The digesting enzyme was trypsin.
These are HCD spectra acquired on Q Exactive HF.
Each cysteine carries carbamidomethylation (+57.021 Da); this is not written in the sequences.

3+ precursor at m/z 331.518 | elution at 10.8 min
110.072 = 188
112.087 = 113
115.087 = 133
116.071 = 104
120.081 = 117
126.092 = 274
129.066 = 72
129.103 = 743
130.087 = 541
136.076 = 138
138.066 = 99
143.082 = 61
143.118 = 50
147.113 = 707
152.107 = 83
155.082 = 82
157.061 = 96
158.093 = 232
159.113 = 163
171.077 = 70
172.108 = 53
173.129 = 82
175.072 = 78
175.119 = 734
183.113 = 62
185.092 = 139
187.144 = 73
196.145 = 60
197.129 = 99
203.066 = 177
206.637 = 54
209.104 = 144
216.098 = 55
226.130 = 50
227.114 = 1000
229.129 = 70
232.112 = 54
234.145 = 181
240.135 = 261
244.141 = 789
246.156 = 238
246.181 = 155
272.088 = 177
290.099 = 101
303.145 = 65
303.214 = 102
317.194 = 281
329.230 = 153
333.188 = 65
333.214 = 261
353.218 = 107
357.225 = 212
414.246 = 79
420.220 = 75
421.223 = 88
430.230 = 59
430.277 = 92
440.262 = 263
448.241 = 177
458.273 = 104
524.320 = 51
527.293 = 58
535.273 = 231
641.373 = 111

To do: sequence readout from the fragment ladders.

The neutral mass is 991.532 Da for the 3+ precursor at m/z 331.518.

In the y series, reading runs from the C-terminus and begins at water plus a proton (19.018):
y1 147.113: +128.095 = K
y2 246.181: +99.068 = V
y3 333.214: +87.033 = S
y4 448.241: +115.027 = D
y5 535.273: +87.032 = S
The whole peptide (MH+) lies 457.27 above the last y ion, matching a stretch of undetermined residues

Here is the b series, read from the N-terminus and starting from a proton (1.007):
b2 244.141: +243.134 = a gap (could be D + K, or R + S, in either order)
b3 357.225: +113.084 = L/I
b4 458.273: +101.048 = T

Together the steps give <gap 243.134>LTSDSVK, with each open stretch written as its mass. L stands for leucine or isoleucine, which have the same mass.

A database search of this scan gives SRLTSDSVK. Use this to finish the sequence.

The gap of 243.134 is SR, calculated 243.133.
The peptide's calculated mass is 991.530 Da.

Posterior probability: 0.99
Identified fragments: b2-NH3 227.114, b2 244.141, y1-H2O 129.103, y1 147.113, y1-NH3 130.087, b4-H2O 440.262, y3 333.214, y5 535.273, b3 357.225, y4 448.241, int(SD) 203.066, int(SDS-H2O) 272.088, y2 246.181, a3 329.230, Imm-R-NH3 112.087, b4 458.273, int(SDS) 290.099, a4 430.277, int(SD-CO) 175.072, y4-H2O 430.230, b5-H2O 527.293, b2-H2O 226.130